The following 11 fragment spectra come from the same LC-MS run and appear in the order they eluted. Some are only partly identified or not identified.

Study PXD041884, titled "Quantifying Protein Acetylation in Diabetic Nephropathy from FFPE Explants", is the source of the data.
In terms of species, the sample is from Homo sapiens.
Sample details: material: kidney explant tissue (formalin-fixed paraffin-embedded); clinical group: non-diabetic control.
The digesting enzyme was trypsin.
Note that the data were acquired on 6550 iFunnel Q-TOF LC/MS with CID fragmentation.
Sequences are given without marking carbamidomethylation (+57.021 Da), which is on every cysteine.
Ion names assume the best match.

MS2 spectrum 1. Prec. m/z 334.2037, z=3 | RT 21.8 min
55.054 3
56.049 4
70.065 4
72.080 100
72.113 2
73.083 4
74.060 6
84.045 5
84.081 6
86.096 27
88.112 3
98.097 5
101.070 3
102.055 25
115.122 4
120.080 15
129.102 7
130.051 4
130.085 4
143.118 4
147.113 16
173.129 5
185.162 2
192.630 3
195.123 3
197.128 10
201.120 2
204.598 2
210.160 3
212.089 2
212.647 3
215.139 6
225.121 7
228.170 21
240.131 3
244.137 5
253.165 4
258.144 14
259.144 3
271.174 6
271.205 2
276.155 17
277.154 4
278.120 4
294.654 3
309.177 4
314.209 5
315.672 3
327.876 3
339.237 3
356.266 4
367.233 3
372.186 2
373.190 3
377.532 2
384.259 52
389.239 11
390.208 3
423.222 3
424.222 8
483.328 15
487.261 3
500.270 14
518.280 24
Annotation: y1+ 147.113, y1++ 74.060, y2+ 276.155, y3+ 389.239, y3++ 195.123, y4+ 518.280, y5++ 309.177, b2+ 271.174, b3+ 384.259, b3++ 192.630, b4+ 483.328, y1-H2O+ 129.102, y1-NH3+ 130.085, y2-H2O+ 258.144, y4-H2O+ 500.270, b2-H2O+ 253.165, b3-NH3+ 367.233, a1+ 115.122, a3+ 356.266, V immonium 72.080, E-H2O immonium 84.045, K-NH3 immonium 84.081, L/I immonium 86.096, Q immonium 101.070, E immonium 102.055, V immonium M+1 73.083
Peptide: K[Methyl]QLVEIEK
Match confidence: 90%
Could also be: none close
Modified residues: methylation on K1 | Elemental formula: C45H81N11O14 | Calculated monoisotopic mass: 999.5964 Da | Error: -7.2 ppm | Bonds covered: 6 of 7 | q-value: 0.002

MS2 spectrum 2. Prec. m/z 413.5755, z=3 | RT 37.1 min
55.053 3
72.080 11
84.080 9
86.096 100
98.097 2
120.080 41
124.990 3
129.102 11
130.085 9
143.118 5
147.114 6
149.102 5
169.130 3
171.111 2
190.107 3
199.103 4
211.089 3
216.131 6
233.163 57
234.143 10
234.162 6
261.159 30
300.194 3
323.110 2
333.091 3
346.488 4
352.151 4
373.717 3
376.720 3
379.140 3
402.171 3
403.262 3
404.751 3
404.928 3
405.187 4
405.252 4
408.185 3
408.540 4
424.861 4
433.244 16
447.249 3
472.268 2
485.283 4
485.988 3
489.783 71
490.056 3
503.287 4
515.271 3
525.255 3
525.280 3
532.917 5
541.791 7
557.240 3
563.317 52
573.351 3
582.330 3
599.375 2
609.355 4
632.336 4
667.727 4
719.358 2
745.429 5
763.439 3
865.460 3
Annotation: y1+ 147.114, y2+ 234.143, y8++ 433.244, y9++ 489.783, y10++ 563.317, b2+ 261.159, b9++ 503.287, y1-H2O+ 129.102, y1-NH3+ 130.085, y2-H2O+ 216.131, a2+ 233.163, int IG-CO 143.118, int IG 171.111, V immonium 72.080, K-NH3 immonium 84.080, L/I immonium 86.096, F immonium 120.080
Peptide: LFIGGK[Methyl]FVESK
Match confidence: 50%
Could also be: LFIGGKFVE[Methyl]SK [25%]
These differ only in where the modification sits.

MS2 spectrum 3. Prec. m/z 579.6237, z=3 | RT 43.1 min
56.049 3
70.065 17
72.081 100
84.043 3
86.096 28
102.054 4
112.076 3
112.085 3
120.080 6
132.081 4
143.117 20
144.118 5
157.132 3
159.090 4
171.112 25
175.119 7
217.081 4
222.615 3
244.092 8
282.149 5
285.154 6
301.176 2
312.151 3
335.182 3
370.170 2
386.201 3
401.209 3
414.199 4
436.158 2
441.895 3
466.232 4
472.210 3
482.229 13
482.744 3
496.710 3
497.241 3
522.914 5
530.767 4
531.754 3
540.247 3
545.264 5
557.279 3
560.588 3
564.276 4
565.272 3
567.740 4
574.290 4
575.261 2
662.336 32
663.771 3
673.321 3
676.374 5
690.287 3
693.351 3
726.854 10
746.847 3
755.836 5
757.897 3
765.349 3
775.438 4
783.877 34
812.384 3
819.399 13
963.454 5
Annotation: -
Peptide: unassigned

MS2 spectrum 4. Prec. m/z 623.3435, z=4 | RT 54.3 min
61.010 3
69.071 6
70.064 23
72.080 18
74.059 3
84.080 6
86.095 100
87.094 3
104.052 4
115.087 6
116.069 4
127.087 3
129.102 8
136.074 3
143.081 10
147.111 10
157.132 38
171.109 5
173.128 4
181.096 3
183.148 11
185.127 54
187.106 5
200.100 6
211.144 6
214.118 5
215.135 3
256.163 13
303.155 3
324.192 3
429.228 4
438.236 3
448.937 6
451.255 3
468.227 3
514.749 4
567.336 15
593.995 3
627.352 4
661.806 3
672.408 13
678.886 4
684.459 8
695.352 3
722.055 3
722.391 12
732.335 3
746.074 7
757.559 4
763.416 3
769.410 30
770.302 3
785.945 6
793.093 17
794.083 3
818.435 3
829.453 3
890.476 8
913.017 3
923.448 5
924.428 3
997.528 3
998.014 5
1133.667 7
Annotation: y1+ 147.111, y1++ 74.059, y6+ 684.459, y10+ 1133.667, y10++ 567.336, y12++ 672.408, y16++ 890.476, y16+++ 593.995, y18++ 997.528, y20+++ 722.055, y22+++ 769.410, y23+++ 793.093, b2+ 185.127, b3+ 256.163, y1-H2O+ 129.102, a2+ 157.132, int AA-CO 115.087, int AA 143.081, int PL-CO 183.148, int AAG 200.100, int PL 211.144, int AAA 214.118, int LDVT 429.228, P immonium 70.064, V immonium 72.080, K-NH3 immonium 84.080, L/I immonium 86.095
Peptide: IAAAGLDVTSPEPLPTNHPLLTLK plus a sodium ion in place of a proton (+21.982 Da), site not determined
Match confidence: 40%
Could also be: none close

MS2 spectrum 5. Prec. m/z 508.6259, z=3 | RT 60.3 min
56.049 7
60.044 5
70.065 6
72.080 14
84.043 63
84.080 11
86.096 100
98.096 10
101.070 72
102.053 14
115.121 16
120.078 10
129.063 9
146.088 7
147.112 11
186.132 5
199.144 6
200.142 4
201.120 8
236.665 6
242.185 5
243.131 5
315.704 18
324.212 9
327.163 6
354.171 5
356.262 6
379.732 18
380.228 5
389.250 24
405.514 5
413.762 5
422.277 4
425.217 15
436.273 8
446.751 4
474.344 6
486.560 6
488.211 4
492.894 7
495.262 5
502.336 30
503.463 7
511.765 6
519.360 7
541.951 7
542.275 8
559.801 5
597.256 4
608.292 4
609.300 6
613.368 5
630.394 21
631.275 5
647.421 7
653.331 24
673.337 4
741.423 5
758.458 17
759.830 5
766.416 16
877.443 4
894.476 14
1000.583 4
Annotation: y1+ 147.112, y3+ 425.217, y5+ 653.331, y6+ 766.416, y7+ 894.476, y8++ 511.765, b2+ 242.185, b3+ 389.250, b4+ 502.336, b5+ 630.394, b5++ 315.704, b6+ 758.458, b6++ 379.732, b7++ 436.273, b8+ 1000.583, y7-NH3+ 877.443, y9-NH3++ 559.801, b5-NH3+ 613.368, b6-NH3+ 741.423, a1+ 115.121, a4+ 474.344, int LE 243.131, V immonium 72.080, E-H2O immonium 84.043, K-NH3 immonium 84.080, L/I immonium 86.096, Q immonium 101.070, E immonium 102.053, F immonium 120.078
Peptide: K[Methyl]VFLQQLEVFMK
Match confidence: 90%
Could also be: none close
Modified residues: methylation on K1 | Elemental formula: C73H118N16O17S | Calculated monoisotopic mass: 1522.8582 Da | Error: -1.5 ppm | Bonds covered: 9 of 11 | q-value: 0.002

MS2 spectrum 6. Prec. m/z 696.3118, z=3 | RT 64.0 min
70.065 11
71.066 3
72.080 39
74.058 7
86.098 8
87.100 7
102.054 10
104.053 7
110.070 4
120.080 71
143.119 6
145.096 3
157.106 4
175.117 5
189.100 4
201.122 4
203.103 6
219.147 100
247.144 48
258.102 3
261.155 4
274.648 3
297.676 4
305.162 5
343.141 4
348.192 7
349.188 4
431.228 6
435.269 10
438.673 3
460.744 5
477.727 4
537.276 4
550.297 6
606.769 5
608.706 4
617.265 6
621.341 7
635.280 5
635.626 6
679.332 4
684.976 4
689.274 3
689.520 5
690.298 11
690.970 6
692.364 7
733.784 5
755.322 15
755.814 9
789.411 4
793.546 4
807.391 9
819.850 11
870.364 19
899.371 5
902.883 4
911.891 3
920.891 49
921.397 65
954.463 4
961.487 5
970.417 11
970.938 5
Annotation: y1+ 175.117, y3+ 435.269, y4+ 550.297, y5+ 621.341, y6+ 692.364, y7+ 807.391, y8+ 954.463, y12++ 755.322, y13++ 819.850, y14++ 870.364, y15++ 920.891, y16++ 970.417, b2+ 247.144, b3+ 348.192, y1-H2O+ 157.106, y15-H2O++ 911.891, b4-H2O+ 431.228, a2+ 219.147, precursor-H2O+++ 690.298, int VT 201.122, int TT 203.103, P immonium 70.065, V immonium 72.080, L/I immonium 86.098, E immonium 102.054, F immonium 120.080, y15++ M+1 921.397
Peptide: FVTTEFEPCFDAADFIR, carrying a sodium ion in place of a proton (+21.982 Da) at an undetermined site
Match confidence: 90%
Could also be: none close

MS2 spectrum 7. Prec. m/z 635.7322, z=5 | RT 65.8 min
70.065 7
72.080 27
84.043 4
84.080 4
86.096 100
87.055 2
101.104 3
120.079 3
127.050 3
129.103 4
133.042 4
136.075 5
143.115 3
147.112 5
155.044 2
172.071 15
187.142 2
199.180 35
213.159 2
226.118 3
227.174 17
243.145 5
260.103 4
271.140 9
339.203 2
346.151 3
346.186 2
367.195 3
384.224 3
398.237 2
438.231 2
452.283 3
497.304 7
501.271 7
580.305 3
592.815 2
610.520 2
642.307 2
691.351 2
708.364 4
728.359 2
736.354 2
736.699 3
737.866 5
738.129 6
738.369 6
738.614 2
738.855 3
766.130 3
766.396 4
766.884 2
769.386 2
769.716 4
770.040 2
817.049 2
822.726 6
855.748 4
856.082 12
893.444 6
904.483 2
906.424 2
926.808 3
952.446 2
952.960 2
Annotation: y1+ 147.112, y3+ 438.231, y5+ 580.305, y6+ 708.364, y8+ 904.483, y9++ 501.271, y19+++ 736.354, y20+++ 769.386, y21+++ 822.726, y22+++ 855.748, y23+++ 893.444, b2+ 227.174, b4+ 398.237, b5+ 497.304, y1-H2O+ 129.103, a2+ 199.180, int GN 172.071, int VL 213.159, int VC 260.103, int GNV 271.140, int LGNV 384.224, P immonium 70.065, V immonium 72.080, Q-NH3 immonium 84.043, K-NH3 immonium 84.080, L/I immonium 86.096, N immonium 87.055, F immonium 120.079, C(cam) immonium 133.042, Y immonium 136.075, y20+++ M+1 769.716, y22+++ M+1 856.082
Peptide: LLGNVLVCVLAHHFGKEFTPPVQAAYQK plus a calcium ion in place of two protons (+37.947 Da), site not determined
Match confidence: 40%
Could also be: none close

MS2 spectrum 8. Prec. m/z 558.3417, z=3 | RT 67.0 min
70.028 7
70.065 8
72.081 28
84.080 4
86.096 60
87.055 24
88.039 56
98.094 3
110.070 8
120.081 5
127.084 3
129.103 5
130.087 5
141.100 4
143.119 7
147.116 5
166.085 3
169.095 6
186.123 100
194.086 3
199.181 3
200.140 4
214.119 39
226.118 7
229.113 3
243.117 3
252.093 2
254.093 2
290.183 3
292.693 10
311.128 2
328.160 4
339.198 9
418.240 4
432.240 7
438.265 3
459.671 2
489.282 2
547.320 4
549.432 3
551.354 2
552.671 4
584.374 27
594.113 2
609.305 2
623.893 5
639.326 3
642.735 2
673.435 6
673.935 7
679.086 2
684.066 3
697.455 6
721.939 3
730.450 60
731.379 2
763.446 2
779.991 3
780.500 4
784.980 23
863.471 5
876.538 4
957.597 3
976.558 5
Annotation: y5+ 584.374, y5++ 292.693, y6+ 697.455, y8+ 957.597, y10++ 623.893, y11++ 673.435, y12++ 730.450, y13++ 779.991, b2+ 214.119, b3+ 328.160, b7+ 863.471, b7++ 432.240, b8+ 976.558, y1-H2O+ 129.103, y1-NH3+ 130.087, y12-NH3++ 721.939, a1+ 87.055, a2+ 186.123, precursor-NH3+++ 552.671, int PQ 226.118, int FK[Methyl] 290.183, P immonium 70.065, V immonium 72.081, K-NH3 immonium 84.080, L/I immonium 86.096, F immonium 120.081, y11++ M+1 673.935, y13++ M+1 780.500
Peptide: NVNVFK[Methyl]FIIPQIVK
Match confidence: 85%
Could also be: none close
Modified residues: methylation on K6 | Elemental formula: C82H133N19O18 | Calculated monoisotopic mass: 1672.0076 Da | Error: -2.6 ppm | Bonds covered: 8 of 13 | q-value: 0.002

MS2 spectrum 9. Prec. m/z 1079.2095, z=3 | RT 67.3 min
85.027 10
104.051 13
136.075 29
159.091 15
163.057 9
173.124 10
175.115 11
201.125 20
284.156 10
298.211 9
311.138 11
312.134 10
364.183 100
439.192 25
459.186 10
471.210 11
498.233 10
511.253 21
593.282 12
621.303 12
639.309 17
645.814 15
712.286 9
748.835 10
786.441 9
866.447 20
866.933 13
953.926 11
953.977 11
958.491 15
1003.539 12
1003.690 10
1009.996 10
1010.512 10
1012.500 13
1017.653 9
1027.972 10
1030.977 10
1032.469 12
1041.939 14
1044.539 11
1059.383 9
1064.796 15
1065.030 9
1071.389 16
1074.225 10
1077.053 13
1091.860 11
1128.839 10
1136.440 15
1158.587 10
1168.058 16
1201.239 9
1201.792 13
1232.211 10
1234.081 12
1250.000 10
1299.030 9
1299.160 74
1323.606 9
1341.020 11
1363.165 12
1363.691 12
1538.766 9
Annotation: y20++ 1003.539, y22++ 1158.587, y25++ 1299.160, y28+++ 1012.500, b2+ 201.125, b3+ 364.183, b4+ 511.253, b5+ 639.309, y17-NH3++ 866.447, b5-H2O+ 621.303, b18-NH3++ 1030.977, Y immonium 136.075
Peptide: SIYFQPPSFYVSAQDLPHIEN[Deamidated]GGVAVLTGK
Match confidence: 50%
Could also be: none close

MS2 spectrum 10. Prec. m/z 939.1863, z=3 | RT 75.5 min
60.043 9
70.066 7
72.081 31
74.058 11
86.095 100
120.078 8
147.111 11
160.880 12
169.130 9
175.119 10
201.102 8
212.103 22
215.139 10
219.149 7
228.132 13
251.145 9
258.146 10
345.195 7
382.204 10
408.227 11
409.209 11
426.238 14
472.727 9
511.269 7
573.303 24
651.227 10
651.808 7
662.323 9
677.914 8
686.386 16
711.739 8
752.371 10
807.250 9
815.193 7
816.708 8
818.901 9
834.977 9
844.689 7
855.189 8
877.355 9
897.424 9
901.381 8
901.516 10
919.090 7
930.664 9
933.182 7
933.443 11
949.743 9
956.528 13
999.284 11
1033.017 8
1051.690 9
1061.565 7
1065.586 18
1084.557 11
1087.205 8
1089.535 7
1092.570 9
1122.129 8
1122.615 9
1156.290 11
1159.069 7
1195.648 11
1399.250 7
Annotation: y1+ 147.111, y12++ 677.914, y17++ 956.528, y19++ 1065.586, y20++ 1122.129, y21++ 1195.648, b2+ 212.103, b4+ 426.238, b5+ 573.303, b6+ 686.386, y2-NH3+ 258.146, b4-H2O+ 408.227, b4-NH3+ 409.209, precursor-H2O+++ 933.182, int TL 215.139, S immonium 60.043, P immonium 70.066, V immonium 72.081, L/I immonium 86.095, F immonium 120.078
Peptide: NPTLFIFAEN[Deamidated]DVVIPLKDVSLLTQK
Match confidence: 75%
Could also be: none close

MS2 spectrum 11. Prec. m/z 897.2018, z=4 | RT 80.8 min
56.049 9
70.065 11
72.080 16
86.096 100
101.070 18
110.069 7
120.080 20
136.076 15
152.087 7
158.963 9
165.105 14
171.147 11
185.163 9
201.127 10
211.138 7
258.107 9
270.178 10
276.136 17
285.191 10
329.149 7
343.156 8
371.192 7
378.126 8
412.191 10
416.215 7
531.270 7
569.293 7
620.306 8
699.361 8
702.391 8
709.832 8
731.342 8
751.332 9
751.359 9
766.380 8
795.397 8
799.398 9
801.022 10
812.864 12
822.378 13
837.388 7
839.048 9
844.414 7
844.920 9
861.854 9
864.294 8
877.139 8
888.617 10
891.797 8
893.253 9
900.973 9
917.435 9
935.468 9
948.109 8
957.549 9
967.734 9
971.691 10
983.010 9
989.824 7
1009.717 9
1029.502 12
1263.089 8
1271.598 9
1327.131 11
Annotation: y6+ 699.361, y11+ 1271.598, y12++ 709.832, y13++ 766.380, y15++ 844.414, y16++ 900.973, b2+ 276.136, b6+ 620.306, b7+ 751.332, b8+ 822.378, b9+ 935.468, y2-NH3+ 201.127, int LVG 270.178, int LQE 371.192, V immonium 72.080, L/I immonium 86.096, Q immonium 101.070, H immonium 110.069, F immonium 120.080, Y immonium 136.076, y15++ M+1 844.920
Peptide: FQSSAVMALQEAREAYLVGLFEDTNLCAIHAK as its M+3 isotope
Match confidence: 90%
Could also be: none close
Modified residues: only the fixed ones | Elemental formula: C158H248N42O49S2 | Calculated monoisotopic mass: 3581.7647 Da | Bonds covered: 11 of 31